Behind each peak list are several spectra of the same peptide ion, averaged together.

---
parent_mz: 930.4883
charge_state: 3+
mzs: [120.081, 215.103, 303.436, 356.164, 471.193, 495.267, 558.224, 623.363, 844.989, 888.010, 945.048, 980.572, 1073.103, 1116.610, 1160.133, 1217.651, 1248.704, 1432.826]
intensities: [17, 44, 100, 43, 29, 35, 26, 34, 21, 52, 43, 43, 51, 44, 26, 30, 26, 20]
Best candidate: C[+39.9949]IVDSSGEALSAALAIGNIELVKPNHK (0.90)
Bonds covered: 9 of 26
Order not fixed by the main ion series: C1-V3, G7-L10, S11-L14, A15-I16, G17-V22, P24-K27
Labelled peaks: {"215.103": "VD internal", "356.164": "b3", "471.193": "b4", "495.267": "y4", "558.224": "b5", "623.363": "y5", "888.010": "y17++", "1073.103": "y21++", "1116.610": "y22++", "1160.133": "y23++", "1217.651": "y24++", "1248.704": "y11", "1432.826": "y13"}

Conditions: Biological source: Escherichia coli. Fragmentation by HCD.